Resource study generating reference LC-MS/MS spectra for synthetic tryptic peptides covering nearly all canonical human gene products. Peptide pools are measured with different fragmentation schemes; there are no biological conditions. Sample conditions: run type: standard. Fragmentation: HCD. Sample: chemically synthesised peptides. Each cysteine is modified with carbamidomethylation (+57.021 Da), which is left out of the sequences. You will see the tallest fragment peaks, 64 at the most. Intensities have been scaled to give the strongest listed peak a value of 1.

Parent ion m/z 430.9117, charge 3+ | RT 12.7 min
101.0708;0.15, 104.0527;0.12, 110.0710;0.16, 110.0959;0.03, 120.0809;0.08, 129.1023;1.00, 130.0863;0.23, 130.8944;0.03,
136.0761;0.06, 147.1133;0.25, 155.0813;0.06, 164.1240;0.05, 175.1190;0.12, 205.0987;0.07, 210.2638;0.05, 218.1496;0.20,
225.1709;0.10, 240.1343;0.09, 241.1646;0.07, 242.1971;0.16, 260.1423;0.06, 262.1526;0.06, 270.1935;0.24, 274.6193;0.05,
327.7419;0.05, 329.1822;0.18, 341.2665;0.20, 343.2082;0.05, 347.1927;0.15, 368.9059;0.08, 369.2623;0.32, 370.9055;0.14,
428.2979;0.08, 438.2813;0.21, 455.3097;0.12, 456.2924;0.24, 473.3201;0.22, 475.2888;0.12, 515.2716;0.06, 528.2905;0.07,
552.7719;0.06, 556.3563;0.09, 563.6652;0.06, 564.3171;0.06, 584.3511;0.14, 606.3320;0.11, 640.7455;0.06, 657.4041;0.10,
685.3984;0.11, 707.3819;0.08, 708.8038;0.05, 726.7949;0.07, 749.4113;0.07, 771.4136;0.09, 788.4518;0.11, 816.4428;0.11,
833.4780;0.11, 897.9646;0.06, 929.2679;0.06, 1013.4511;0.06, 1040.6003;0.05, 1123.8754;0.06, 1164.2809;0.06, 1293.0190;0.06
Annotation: 101.0708 [immonium Q], 104.0527 [immonium M], 129.1023 [y1-18], 130.0863 [y1-17], 147.1133 [y1], 218.1496 [y2], 242.1971 [a2], 260.1423 [internal MK], 270.1935 [b2], 329.1822 [y3-18], 341.2665 [a3], 343.2082 [b6^2], 347.1927 [y3], 369.2623 [b3], 428.2979 [a4], 438.2813 [b4-18], 456.2924 [b4], 475.2888 [y4], 528.2905 [b9-18^2], 556.3563 [a5], 584.3511 [b5], 606.3320 [y5], 657.4041 [a6], 685.3984 [b6], 707.3819 [y6], 788.4518 [a7], 816.4428 [b7]
Ranking: {"RIVSQTMKEAK": "99%"}
Formula: C54H99N17O17S
Monoisotopic mass: 1289.7126 Da
Backbone bonds with an ion: 9 of 10
Measured neutral mass: 1289.713 Da
Residues the ladder does not order: R1-I2